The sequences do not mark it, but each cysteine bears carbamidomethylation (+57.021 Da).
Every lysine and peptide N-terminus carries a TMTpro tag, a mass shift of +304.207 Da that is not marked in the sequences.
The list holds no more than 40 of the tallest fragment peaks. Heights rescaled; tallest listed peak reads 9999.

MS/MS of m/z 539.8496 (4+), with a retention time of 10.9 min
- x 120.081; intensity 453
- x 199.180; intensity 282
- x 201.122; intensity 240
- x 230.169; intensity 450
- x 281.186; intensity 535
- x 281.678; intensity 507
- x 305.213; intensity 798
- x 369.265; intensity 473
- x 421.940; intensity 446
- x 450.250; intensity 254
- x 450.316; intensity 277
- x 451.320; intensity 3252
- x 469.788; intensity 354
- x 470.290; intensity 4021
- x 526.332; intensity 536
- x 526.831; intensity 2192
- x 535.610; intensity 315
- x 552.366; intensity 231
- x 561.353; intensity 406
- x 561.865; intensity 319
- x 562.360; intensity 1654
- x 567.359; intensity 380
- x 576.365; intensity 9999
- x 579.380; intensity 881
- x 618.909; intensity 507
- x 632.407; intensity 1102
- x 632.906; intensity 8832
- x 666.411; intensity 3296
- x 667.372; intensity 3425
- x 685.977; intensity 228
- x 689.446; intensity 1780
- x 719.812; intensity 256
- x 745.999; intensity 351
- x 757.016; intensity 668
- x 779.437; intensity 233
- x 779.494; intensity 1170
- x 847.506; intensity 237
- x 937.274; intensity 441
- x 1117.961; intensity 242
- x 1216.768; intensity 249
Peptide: KSDIVLLLSQK
P(correct): 99%
Matched intensity: 76%
Protein match: Tyrosine-protein kinase Fer (FER, P16591)
Location: 347-357
Neutral mass: 2155.369 Da
Order taken from the database: S2-D3
Ions assigned:
- x 120.081; intensity 453; label unassigned
- x 199.180; intensity 282; label unassigned
- x 201.122; intensity 240; label internal-LS
- x 230.169; intensity 450; label unassigned
- x 281.186; intensity 535; label unassigned
- x 281.678; intensity 507; label y(2)-NH3++
- x 305.213; intensity 798; label tag ion
- x 369.265; intensity 473; label b(1)++
- x 421.940; intensity 446; label unassigned
- x 450.250; intensity 254; label unassigned
- x 450.316; intensity 277; label unassigned
- x 451.320; intensity 3252; label y(1)
- x 469.788; intensity 354; label unassigned
- x 470.290; intensity 4021; label b(3)++
- x 526.332; intensity 536; label unassigned
- x 526.831; intensity 2192; label b(4)++
- x 535.610; intensity 315; label unassigned
- x 552.366; intensity 231; label unassigned
- x 561.353; intensity 406; label unassigned
- x 561.865; intensity 319; label unassigned
- x 562.360; intensity 1654; label y(2)-NH3
- x 567.359; intensity 380; label b(5)-H2O++
- x 576.365; intensity 9999; label b(5)++
- x 579.380; intensity 881; label y(2)
- x 618.909; intensity 507; label unassigned
- x 632.407; intensity 1102; label unassigned
- x 632.906; intensity 8832; label b(6)++
- x 666.411; intensity 3296; label y(3)
- x 667.372; intensity 3425; label unassigned
- x 685.977; intensity 228; label unassigned
- x 689.446; intensity 1780; label b(7)++
- x 719.812; intensity 256; label unassigned
- x 745.999; intensity 351; label b(8)++
- x 757.016; intensity 668; label unassigned
- x 779.437; intensity 233; label unassigned
- x 779.494; intensity 1170; label y(4)
- x 847.506; intensity 237; label unassigned
- x 937.274; intensity 441; label unassigned
- x 1117.961; intensity 242; label unassigned
- x 1216.768; intensity 249; label unassigned

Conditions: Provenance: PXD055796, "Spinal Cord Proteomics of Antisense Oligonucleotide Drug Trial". Taxon: Homo sapiens. Recorded for this sample: run type: fraction series; material: spinal cord tissue; extract: high-pH reversed-phase peptide fraction; fraction: 43. The protein sample was treated with trypsin for digestion. Spectra were recorded on Orbitrap Astral using HCD fragmentation.